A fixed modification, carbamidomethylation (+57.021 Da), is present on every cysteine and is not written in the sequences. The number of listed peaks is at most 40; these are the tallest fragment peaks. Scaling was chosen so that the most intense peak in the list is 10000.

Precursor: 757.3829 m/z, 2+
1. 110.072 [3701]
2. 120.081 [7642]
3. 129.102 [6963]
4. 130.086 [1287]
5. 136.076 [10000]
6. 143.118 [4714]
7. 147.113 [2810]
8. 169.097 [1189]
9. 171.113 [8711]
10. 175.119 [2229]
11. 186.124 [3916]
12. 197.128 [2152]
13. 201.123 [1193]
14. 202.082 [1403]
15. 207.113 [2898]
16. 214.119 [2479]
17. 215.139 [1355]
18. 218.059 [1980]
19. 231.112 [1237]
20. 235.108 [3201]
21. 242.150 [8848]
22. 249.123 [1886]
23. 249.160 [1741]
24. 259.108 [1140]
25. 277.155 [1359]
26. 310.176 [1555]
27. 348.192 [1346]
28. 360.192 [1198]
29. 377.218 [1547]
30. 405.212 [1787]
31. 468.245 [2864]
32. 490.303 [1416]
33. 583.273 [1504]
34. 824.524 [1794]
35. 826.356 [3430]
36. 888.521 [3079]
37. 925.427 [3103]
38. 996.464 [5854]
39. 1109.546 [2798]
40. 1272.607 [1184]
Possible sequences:
#1 GLAYLAVNEDGTYK (confident)
Modified residues: none | Chemical formula: C68H104N16O23 | Precursor error: +3.4 ppm | Share of listed intensity explained: 71% | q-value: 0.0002 | Source protein: Aspartate--tRNA ligase (aspS, C7G6Y7) | Residues: 359-372 | Protein's organism: Roseburia intestinalis | Neutral mass: 1512.751 Da | Order taken from the database: G1-L2, N8-E9, G11-T12
Identified fragments: 147.113 y1; 310.176 y2; 468.245 y4; 583.273 y5; 826.356 y7; 925.427 y8; 996.464 y9; 1109.546 y10; 1272.607 y11; 171.113 b2; 242.150 b3; 405.212 b4; 129.102 y1-H2O; 130.086 y1-NH3; 143.118 a2; 377.218 a4; 186.124 internal VN-CO; 207.113 internal AY-CO; 214.119 internal VN; 235.108 internal AY; 249.160 internal YL-CO; 277.155 internal YL; 348.192 internal LAY; 136.076 Imm-Y

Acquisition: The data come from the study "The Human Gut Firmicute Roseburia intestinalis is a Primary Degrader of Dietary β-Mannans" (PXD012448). The specimen is from Roseburia intestinalis L1-82. Digestion: trypsin. The measurements used Q Exactive as the mass spectrometer and HCD for fragmentation.